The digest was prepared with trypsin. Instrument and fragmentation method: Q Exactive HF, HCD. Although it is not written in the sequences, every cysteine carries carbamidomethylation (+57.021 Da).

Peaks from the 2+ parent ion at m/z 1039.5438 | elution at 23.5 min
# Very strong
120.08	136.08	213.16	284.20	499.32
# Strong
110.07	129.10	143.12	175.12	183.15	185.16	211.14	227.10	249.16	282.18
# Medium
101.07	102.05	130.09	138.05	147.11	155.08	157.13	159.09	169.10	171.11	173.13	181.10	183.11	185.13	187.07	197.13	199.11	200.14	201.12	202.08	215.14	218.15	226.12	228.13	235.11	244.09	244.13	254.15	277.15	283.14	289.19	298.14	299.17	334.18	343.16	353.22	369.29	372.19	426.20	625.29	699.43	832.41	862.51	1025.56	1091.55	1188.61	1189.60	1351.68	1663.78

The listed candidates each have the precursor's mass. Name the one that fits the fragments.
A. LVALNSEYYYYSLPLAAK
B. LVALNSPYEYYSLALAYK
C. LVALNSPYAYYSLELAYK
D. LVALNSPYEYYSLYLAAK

A, namely LVALNSEYYYYSLPLAAK. The number of matched b and y ions is 11 for A, 3 for B, 3 for C and 5 for D.

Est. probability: 99%
Explained peaks: y5 (499.32); imm(Y) (136.08); b2 (213.16); b3 (284.20); y1-H2O (129.10); a2 (185.16); internal-PLA (282.18); y1 (147.11); y1-NH3 (130.09); y2-NH3 (201.12); y9 (1025.56); y14-H2O (1663.78); y3 (289.19); y7 (699.43); y10 (1188.61); y11 (1351.68); internal-PLAA (353.22); y2-H2O (200.14); y2 (218.15); y8 (862.51); y14-H2O 2+ (832.41); internal-ALN (299.17); imm(E) (102.05)